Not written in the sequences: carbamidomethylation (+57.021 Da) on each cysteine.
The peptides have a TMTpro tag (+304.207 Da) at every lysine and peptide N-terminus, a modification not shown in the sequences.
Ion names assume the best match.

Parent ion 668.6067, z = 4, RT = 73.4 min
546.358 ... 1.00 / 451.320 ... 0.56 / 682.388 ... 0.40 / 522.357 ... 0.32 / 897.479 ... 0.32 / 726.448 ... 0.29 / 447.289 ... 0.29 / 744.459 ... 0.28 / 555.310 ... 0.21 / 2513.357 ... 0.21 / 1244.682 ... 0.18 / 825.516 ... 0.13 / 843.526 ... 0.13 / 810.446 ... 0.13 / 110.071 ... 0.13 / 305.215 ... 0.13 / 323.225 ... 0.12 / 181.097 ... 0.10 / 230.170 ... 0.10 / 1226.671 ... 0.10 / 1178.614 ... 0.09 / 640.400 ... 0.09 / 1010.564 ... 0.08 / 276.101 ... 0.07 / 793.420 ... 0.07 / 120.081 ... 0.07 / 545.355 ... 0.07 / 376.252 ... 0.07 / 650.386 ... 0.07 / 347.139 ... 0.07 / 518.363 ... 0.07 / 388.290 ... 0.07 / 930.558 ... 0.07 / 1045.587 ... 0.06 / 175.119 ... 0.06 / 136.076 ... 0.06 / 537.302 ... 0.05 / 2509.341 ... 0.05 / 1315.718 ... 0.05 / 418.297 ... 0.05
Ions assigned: 451.32 is y1 +K | 522.36 is y2 +A | 682.39 is y3 +C | 810.45 is y4 +Q | 897.48 is y5 +S | 1010.56 is y6 +L | 376.25 is b1 +A | 447.29 is b2 +A | 546.36 is b3 +V | 744.46 is b5 +PT | 843.53 is b6 +V | 930.56 is b7 +S | 1045.59 is b8 +D | 1244.68 is b10 +QA | 1315.72 is b11 +A | 793.42 is y4-NH3 | 726.45 is b5-H2O | 825.52 is b6-H2O | 1226.67 is b10-H2O | 518.36 is a3 | 276.10 is int. M[Oxidation]Q | 347.14 is int. AM[Oxidation]Q | 305.22 is whole tag
Best candidate: AAVPTVSDQAAAM[Oxidation]QLSQCAK (very high, 99%)
Chemical formula: C100[13C]14H193N27[15N]4O37S2
Share of listed intensity explained: 75%
Source protein: Talin 2 (Tln2, D3ZA84)
Position in protein: 1010-1029
Protein's organism: Rattus norvegicus
Neutral mass: 2670.398 Da
Residues the ladder does not order: P4-T5, Q9-A10, A12-Q14

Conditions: The biological source of the sample is Rattus norvegicus. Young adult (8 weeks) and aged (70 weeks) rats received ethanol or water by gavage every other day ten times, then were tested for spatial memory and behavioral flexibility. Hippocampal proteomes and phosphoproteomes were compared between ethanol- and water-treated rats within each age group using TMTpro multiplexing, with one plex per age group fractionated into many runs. The sample: material: hippocampus; time: young adult (8 weeks old at start); tmt mix: ethanol gavage and water gavage rats; fraction: 2. The sample was digested using trypsin. Spectra were acquired on Q Exactive HF.